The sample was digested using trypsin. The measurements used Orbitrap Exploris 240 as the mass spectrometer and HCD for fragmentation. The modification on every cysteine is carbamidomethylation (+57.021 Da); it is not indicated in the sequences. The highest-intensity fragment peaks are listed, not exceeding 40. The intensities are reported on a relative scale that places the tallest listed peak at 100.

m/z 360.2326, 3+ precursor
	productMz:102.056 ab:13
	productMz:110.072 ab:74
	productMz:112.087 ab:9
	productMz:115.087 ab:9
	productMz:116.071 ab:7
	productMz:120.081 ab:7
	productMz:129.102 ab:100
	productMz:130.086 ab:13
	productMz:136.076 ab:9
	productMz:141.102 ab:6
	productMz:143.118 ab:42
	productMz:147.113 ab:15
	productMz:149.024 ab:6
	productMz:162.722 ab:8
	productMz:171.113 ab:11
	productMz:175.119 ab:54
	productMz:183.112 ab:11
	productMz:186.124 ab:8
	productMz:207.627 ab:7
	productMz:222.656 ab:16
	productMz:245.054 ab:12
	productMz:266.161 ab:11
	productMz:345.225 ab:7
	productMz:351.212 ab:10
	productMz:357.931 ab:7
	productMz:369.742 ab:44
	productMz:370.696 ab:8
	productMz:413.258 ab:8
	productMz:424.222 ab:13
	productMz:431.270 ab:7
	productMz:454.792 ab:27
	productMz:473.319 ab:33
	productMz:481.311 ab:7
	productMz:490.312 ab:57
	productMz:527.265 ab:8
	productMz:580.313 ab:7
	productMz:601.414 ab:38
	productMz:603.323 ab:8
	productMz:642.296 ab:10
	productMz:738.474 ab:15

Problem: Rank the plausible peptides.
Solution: VAGIHKKVAR (prob. 0.99)

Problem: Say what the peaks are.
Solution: {"immonium H": 110.072, "y9++": 490.312, "y1": 175.119, "y6++": 369.742, "a2": 143.118, "y5": 601.414, "y4": 473.319, "y8++": 454.792, "y6": 738.474, "int. HK": 266.161, "b2": 171.113, "immonium R-NH3": 112.087, "y3": 345.225}

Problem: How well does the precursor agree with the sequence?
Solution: theoretical_mz=360.2330; error=-1.0 ppm.

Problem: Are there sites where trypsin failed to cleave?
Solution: Yes: after K6 and K7 (2 in all).

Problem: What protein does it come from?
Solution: Large ribosomal subunit protein eL13 (RPL13, P26373), residues 83 to 92.